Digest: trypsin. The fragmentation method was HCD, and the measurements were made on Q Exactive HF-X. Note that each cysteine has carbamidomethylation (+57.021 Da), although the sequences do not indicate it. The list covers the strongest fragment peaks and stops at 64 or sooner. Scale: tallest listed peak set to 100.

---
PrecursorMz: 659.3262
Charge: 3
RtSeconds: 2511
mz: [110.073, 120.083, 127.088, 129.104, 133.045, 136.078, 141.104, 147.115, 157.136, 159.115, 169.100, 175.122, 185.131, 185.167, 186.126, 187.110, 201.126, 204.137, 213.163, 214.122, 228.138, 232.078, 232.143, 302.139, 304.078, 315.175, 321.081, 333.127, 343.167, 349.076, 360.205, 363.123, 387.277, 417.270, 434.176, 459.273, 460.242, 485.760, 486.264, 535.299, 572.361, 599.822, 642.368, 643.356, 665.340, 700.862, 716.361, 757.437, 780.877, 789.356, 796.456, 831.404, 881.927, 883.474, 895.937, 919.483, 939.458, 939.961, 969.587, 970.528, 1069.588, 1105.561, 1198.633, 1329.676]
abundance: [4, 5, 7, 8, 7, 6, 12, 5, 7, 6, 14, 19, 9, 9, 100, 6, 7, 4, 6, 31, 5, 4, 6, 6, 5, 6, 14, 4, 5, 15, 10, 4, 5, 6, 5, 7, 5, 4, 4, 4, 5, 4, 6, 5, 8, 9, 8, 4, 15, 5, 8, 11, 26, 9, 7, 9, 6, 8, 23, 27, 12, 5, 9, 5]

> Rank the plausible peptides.
NVTTCAMEVSSHSLVQGR
Certainty: near certain
Alternative assignments: -

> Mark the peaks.
y1 (175.122), y2 (232.143), y3 (360.205), y4 (459.273), y5 (572.361), y7 (796.456), y9 (970.528), y9++ (485.760), y10 (1069.588), y10++ (535.299), y11 (1198.633), y11++ (599.822), y12 (1329.676), y12++ (665.340), y13++ (700.862), y14++ (780.877), y15++ (831.404), y16++ (881.927), b2 (214.122), b3 (315.175), y6-NH3 (642.368), a2 (186.126), internal-VS-CO (159.115), internal-VS-H2O (169.100), internal-LV-CO (185.167), internal-VS (187.110), internal-VT (201.126), internal-LV (213.163), internal-VQ (228.138), internal-CA (232.078), internal-TCA (333.127), internal-CAM (363.123), internal-TTCA (434.176), H immonium (110.073), C(cam) immonium (133.045), y9++ iso1 (486.264)

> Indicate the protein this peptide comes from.
UDP-N-acetylmuramoyl-L-alanyl-D-glutamate--2,6-diaminopimelate ligase (murE, A0AAW8RCS5, Carnobacterium divergens), residues 170 to 187; number of other genes with the same peptide: 1.

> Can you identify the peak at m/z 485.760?
Ion y9++ is the peak at m/z 485.760: the last 9 residues (SSHSLVQGR), charge 2+.

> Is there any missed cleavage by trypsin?
No site was missed.

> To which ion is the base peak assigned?
m/z 186.126 corresponds to a2, i.e. the first 2 residues (NV), charge 1+, minus CO.